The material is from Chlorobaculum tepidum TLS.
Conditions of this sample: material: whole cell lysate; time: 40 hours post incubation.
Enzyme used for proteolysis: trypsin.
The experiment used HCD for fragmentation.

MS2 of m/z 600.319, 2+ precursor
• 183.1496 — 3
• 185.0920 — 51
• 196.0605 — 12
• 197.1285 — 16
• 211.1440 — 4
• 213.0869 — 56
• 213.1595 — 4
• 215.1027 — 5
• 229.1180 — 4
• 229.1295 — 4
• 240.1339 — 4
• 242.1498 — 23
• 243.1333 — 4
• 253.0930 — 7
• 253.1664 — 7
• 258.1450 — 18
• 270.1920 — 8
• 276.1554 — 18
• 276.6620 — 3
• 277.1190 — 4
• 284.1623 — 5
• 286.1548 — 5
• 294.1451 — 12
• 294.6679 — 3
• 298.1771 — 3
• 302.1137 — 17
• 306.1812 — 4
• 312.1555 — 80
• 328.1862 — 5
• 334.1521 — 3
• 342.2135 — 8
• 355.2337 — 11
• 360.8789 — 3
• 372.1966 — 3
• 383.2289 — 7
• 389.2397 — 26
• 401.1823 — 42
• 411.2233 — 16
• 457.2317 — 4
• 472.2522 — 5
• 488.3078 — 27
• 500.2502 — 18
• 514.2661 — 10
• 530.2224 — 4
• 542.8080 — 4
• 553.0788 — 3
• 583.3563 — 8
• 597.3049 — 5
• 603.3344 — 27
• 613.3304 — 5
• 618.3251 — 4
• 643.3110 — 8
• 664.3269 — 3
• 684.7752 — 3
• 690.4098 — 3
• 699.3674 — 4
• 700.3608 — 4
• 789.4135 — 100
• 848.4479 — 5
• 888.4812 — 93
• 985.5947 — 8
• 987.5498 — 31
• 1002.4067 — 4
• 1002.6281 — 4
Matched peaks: 276.1554 y2 +EK; 389.2397 y3 +L; 488.3078 y4 +V; 603.3344 y5 +D; 789.4135 y6 +W; 888.4812 y7 +V; 987.5498 y8 +V; 542.8080 y9(2+) +P; 213.0869 b2 +DP; 312.1555 b3 +V; 411.2233 b4 +V; 597.3049 b5 +W; 258.1450 y2-H2O; 294.1451 b3-H2O; 185.0920 a2; 284.1623 a3; 383.2289 a4; 197.1285 int(PV); 213.1595 int(VL); 215.1027 int(DV); 243.1333 int(LE); 286.1548 int(VW); 302.1137 int(WD); 328.1862 int(DVL); 401.1823 int(VWD); 457.2317 int(DVLE); 500.2502 int(VVWD); 514.2661 int(WDVL)
First choice: DPVVWDVLEK, 99%
Monoisotopic mass: 1198.6234 Da; Matched intensity: 78%; Observed mass: 1198.623 Da